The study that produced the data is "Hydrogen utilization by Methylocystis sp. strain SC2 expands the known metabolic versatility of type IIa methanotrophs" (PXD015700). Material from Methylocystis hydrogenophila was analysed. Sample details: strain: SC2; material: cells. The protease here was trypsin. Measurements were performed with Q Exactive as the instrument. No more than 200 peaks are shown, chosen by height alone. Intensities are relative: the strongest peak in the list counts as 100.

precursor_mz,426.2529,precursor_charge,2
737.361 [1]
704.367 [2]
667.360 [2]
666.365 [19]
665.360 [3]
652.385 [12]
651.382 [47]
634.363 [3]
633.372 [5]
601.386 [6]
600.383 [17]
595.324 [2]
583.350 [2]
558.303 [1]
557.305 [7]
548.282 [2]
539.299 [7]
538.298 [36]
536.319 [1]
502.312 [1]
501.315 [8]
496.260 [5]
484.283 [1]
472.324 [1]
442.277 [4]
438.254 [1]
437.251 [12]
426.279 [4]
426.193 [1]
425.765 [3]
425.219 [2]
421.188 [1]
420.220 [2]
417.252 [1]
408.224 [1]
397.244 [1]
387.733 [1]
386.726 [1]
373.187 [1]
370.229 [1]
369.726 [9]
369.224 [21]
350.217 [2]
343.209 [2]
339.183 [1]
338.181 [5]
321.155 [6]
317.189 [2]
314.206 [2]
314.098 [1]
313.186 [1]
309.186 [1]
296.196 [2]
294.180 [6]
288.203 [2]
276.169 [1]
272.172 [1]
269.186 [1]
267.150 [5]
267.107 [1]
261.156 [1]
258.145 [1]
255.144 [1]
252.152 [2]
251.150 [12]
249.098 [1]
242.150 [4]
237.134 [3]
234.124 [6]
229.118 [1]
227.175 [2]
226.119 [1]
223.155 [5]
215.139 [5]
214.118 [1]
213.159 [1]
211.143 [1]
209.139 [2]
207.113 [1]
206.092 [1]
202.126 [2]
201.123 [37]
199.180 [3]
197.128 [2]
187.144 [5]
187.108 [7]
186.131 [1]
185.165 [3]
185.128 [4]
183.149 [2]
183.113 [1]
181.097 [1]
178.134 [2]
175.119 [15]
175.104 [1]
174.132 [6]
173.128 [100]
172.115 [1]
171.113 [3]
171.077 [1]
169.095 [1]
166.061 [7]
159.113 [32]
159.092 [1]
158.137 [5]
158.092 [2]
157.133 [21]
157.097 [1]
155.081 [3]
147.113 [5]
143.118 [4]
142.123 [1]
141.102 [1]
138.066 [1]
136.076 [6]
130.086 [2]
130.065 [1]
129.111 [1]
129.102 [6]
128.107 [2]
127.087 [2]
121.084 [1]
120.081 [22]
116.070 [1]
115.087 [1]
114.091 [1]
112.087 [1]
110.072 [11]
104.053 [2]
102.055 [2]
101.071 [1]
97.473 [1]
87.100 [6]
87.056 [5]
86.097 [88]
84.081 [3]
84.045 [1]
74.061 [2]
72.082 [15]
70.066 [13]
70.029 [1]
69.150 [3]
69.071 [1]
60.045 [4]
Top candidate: SLLTVYR
Conf.: 0.98
Precursor error: -0.0 ppm
Explained intensity: 54%
Backbone bonds with an ion: 5 of 6
Neutral mass: 850.491 Da
Stretches of unproven order: S1-L2
Annotation: a2+ (173.128) | imm. L/I (86.097) | y5+ (651.382) | b2+ (201.123) | y4+ (538.298) | imm. V (72.082) | y1+ (175.119) | y5+ 13C (652.385) | y3+ (437.251) | y4+ 13C (539.299) | imm. Y (136.076) | imm. L/I 13C (87.100) | y2-NH3+ (321.155) | a2+ 13C (174.132) | internal-LT (215.139) | y2+ (338.181) | internal-LT-CO (187.144) | y5-H2O+ (633.372) | a1+ (60.045) | internal-LL-CO (199.180) | b3-H2O+ (296.196) | b3+ (314.206) | y5-H2O++ (317.189) | y1-NH3+ (158.092) | b2+ 13C (202.126) | imm. T (74.061) | internal-LT-H2O (197.128) | internal-LL (227.175) | y3-NH3+ (420.220) | y3+ 13C (438.254) | b2-H2O+ (183.113) | y2+ 13C (339.183) | imm. R-NH3 (112.087) | precursor-H2O++ (417.252) | b4-H2O+ (397.244)
Looks chimeric with: FFDVAPR, charge 2, m/z 426.22; its peaks: y2+ (272.172) | y3+ (343.209) | y4+ (442.277) | y5+ (557.305) | y6+ (704.367)